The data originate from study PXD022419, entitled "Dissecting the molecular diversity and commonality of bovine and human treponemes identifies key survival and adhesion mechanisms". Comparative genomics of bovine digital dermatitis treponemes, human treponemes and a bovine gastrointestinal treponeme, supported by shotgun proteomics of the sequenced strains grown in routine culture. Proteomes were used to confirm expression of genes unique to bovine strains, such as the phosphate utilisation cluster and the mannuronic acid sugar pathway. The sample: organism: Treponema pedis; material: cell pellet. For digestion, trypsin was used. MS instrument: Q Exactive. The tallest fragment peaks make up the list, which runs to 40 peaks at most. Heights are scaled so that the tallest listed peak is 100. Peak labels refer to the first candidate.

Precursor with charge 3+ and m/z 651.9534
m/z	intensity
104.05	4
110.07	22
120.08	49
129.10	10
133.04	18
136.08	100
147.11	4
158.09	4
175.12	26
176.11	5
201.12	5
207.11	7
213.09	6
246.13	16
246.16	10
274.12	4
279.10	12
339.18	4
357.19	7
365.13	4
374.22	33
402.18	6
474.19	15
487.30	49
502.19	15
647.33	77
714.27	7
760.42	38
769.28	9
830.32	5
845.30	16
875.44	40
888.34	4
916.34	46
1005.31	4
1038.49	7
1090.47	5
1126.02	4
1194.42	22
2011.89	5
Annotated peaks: 175.12: y1; 246.16: y2; 374.22: y3; 487.30: y4; 647.33: y5; 760.42: y6; 875.44: y7; 365.13: b3; 502.19: b4; 714.27: b6; 845.30: b7; 916.34: b8; 1194.42: b10; 158.09: y1-NH3; 357.19: y3-NH3; 474.19: a4; 213.09: internal PD; 246.13: internal LC(+57.02)-CO; 274.12: internal LC(+57.02); 279.10: internal YD; 402.18: internal C(+57.02)IQ; 104.05: imm M; 110.07: imm H; 120.08: imm F; 133.04: imm C(cam); 136.08: imm Y
Peptide matches:
#1 FGC(+57.02)HPDMAYDLC(+57.02)IQAR, probability 0.99
Chemical formula: C83H124N24O25S3
Monoisotopic mass: 1952.8332 Da
Error: +2.7 ppm
Bonds covered: 12 of 15
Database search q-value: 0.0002
Protein match: ornithine decarboxylase (TPE_1508, S6A023)
Protein positions: 157-172
Neutral mass: 1952.838 Da
Order taken from the database: F1-C3, P5-D6